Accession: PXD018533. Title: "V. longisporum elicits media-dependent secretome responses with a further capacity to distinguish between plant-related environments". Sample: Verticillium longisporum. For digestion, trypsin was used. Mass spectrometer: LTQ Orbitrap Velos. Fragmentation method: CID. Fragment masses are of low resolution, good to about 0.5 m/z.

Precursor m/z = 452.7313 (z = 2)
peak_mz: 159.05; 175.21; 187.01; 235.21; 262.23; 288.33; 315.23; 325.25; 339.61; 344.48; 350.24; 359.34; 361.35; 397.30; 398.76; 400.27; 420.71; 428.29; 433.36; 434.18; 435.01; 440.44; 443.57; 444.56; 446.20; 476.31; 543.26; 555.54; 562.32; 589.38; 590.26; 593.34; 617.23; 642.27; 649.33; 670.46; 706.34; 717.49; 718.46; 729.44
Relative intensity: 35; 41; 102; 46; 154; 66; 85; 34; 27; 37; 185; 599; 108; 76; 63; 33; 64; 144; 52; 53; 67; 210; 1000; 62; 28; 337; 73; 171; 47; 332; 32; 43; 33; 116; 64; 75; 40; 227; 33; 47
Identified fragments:
y1	175.21
y2	288.33
y5	555.54
y6	670.46
b2	235.21
b3	350.24
b6	617.23
y4-H2O	440.44
parent-H2O++	443.57
Candidate peptides:
* M(ox)SDPAVIR (0.90)
Theoretical neutral mass: 903.4484 Da
Precursor error: -0.4 ppm
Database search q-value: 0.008
Stretches of unproven order: M1-S2, P4-V6